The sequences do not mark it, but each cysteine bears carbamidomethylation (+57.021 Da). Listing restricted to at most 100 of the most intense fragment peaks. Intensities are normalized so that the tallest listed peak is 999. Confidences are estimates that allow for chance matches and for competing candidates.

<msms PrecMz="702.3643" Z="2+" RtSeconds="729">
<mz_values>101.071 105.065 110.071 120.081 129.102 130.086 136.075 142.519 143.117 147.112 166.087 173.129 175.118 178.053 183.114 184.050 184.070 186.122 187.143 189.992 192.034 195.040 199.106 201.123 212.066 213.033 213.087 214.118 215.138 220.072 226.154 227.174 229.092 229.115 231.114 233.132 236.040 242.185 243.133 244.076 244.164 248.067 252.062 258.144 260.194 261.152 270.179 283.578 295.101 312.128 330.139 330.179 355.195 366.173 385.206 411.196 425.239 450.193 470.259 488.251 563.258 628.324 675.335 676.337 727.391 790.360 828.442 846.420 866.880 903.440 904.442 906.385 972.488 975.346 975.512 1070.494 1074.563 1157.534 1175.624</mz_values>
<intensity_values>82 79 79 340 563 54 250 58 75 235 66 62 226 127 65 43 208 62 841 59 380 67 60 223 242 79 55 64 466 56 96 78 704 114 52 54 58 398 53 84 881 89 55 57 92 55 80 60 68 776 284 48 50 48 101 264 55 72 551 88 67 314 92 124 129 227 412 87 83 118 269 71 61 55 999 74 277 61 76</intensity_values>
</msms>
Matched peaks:
imm F	120.081
y1-H2O+	129.102
y1-NH3+	130.086
y1+	147.112
TV-CO internal	173.129
TV internal	201.123
b2-NH3+	212.066
y2-H2O+	226.154
b2+	229.092
y2+	244.164
VSA internal	258.144
b3-H2O+	312.128
b3+	330.139
y3-H2O+	355.195
b4-H2O+	411.196
y4+	470.259
y6+	628.324
y7+	727.391
y8+	828.442
y9+	975.512
y11+	1175.624
What it could be: {"NNTVFTVSAPEPK": "almost certain, 99%"}
Chemical formula: C62H98N16O21 | Monoisotopic mass: 1402.7092 Da | Mass error: +3.4 ppm | From protein: Ras guanine nucleotide exchange factor I (gefI, Q8IS15) | Position in protein: 557-569 | Protein's organism: Dictyostelium discoideum | Measured neutral mass: 1402.714 Da | Residues the ladder does not order: S8-A9, P10-E11

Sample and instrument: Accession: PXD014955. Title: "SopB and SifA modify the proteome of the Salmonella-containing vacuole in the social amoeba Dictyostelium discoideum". The study covers Dictyostelium discoideum and Salmonella enterica subsp. enterica serovar Typhimurium str. 14028S. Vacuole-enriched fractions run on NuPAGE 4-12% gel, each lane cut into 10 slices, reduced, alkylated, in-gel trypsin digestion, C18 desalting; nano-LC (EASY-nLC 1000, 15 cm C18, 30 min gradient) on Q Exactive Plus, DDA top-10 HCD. Conditions of this sample: fraction: gel slice 4. Proteins were subjected to digestion with trypsin. Ions fragmented via HCD.